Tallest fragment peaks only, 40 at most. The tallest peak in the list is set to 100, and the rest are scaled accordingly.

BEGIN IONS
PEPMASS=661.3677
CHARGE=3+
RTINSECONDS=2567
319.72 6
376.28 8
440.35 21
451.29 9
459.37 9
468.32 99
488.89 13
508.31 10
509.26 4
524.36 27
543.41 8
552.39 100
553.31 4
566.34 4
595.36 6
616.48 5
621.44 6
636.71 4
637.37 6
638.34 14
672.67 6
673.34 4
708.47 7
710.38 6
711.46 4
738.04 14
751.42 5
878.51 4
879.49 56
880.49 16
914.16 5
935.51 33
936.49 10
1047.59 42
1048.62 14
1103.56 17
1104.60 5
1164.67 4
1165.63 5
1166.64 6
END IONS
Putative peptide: (+304.21)-SVM(+15.99)LQPAPQDSGK(+304.21)
Confidence: 99%
PTMs: a TMTpro tag on the N-terminus, oxidation on M3 and a TMTpro tag on K13; Chemical formula: C73[13C]14H146N18[15N]4O27S; Calculated monoisotopic mass: 1981.0800 Da; Mass error: +0.7 ppm; Explained intensity: 88%; Cleavages seen: 9 of 12; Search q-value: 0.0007
Fragment annotation: y1 at 451.29 | y2 at 508.31 | y3 at 595.36 | y4 at 710.38 | y6 at 935.51 | y6^2 at 468.32 | y8 at 1103.56 | y8^2 at 552.39 | y9^2 at 616.48 | y10^2 at 673.34 | b3 at 638.34 | b4 at 751.42 | b5 at 879.49 | b5^2 at 440.35 | b6^2 at 488.89 | b7 at 1047.59 | b7^2 at 524.36 | b11^2 at 738.04 | y6-18^2 at 459.37 | y8-18^2 at 543.41 | y2 13C at 509.26 | y4 13C at 711.46 | b5 13C at 880.49 | y6 13C at 936.49 | b7 13C at 1048.62 | y8 13C at 1104.60

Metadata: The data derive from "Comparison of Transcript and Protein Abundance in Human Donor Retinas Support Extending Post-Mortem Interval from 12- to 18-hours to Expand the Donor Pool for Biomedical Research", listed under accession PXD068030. Sample source (organism): Homo sapiens. Experimental condition: material: retina (macular punch inferior to fovea); mixed in multiplex: post-mortem interval 12 h and 18 h, 7 donors; fraction: high pH fraction 24% acetonitrile. The digesting enzyme was trypsin. Data were collected with CID fragmentation on Orbitrap Eclipse. Fragment tolerance: 0.5 m/z.